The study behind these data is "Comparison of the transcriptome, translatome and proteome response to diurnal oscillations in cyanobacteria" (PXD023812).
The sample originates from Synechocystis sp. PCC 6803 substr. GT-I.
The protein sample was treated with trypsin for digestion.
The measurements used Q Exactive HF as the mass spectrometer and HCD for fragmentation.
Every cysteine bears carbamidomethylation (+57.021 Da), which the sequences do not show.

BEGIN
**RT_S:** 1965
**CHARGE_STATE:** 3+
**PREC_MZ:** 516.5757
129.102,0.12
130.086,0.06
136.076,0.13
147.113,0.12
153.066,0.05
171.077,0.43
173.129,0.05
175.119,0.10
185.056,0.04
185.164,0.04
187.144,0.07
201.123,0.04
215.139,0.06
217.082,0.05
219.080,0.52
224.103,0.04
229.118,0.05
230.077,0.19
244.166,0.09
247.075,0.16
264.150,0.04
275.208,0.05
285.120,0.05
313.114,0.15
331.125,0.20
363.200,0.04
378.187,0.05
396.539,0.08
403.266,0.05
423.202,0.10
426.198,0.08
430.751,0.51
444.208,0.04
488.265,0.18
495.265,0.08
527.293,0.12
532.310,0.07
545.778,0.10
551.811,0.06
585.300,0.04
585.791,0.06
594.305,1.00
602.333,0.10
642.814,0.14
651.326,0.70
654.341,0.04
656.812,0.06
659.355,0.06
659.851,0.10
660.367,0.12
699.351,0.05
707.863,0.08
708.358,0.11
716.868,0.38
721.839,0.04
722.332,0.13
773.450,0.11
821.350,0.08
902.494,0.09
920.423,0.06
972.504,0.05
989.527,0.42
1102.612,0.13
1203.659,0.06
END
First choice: DMNPDDLRVETSR
Reliability: secure
Molecular formula: C61H102N20O25S; Calculated monoisotopic mass: 1546.7046 Da; Error: +0.5 ppm; From protein: Slr0765 protein (slr0765, Q55987); Residues: 116-128; Precursor neutral mass: 1546.705 Da; Residues the ladder does not order: D1-M2, L7-E10, T11-S12
Marked peaks: y10 2+ at 594.305, y11 2+ at 651.326, a2 at 219.080, y7 2+ at 430.751, y8 2+ at 488.265, b2 at 247.075, y11-NH3 2+ at 642.814, y1 at 175.119, y9 2+ at 545.778, y10 3+ at 396.539, y10-NH3 2+ at 585.791, internal-DL at 229.118, y3 at 363.200, internal-DL-CO at 201.123, y10-H2O 2+ at 585.300